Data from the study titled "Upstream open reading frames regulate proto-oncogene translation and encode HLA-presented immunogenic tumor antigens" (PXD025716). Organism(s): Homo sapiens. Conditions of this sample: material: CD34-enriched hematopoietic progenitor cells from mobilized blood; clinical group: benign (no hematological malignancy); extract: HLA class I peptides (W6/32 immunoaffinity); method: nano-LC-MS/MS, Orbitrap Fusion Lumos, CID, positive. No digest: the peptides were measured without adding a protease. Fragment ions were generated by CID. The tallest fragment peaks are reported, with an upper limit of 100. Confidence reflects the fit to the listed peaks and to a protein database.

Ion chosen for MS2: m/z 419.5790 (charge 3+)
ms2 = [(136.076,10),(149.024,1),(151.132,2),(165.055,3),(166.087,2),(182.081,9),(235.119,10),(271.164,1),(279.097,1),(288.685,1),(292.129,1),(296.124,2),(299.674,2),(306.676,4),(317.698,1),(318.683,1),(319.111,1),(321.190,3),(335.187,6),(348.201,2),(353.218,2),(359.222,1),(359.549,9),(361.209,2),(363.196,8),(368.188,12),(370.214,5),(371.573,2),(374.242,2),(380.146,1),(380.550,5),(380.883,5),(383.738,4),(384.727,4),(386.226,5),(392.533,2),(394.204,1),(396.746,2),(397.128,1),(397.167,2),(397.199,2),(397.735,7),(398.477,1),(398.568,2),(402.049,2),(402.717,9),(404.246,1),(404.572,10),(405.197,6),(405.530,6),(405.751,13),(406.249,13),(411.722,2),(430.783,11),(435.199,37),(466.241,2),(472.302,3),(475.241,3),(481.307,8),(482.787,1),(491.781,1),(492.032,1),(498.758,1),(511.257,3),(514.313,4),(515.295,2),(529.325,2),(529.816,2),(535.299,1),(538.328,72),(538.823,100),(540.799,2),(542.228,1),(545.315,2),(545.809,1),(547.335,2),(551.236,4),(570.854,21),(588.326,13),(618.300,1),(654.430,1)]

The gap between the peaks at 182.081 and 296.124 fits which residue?
The observed gap, 114.043, agrees with the residue mass of asparagine (N), 114.043.

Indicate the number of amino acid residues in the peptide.
10 residues long.

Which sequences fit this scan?
1) RRAIHLITNY | 0.99

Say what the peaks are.
136.076 (imm Y); 182.081 (y1); 279.097 (y2-NH3); 296.124 (y2); 317.698 (b5^2); 374.242 (b6^2); 380.146 (y3-NH3); 397.167 (y3); 430.783 (b7^2); 472.302 (b8-H2O^2); 481.307 (b8^2); 529.325 (b9-H2O^2); 529.816 (b9-NH3^2); 538.328 (b9^2)

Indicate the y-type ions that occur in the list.
y1, y2 and y3.

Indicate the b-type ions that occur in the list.
b5, b6, b7, b8 and b9.

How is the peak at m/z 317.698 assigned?
At m/z 317.698 the ion is b5^2, which denotes the first 5 residues (RRAIH), charge 2+.

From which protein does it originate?
Interleukin-1 receptor-associated kinase 3 (IRAK3, Q9Y616), residues 96 to 105.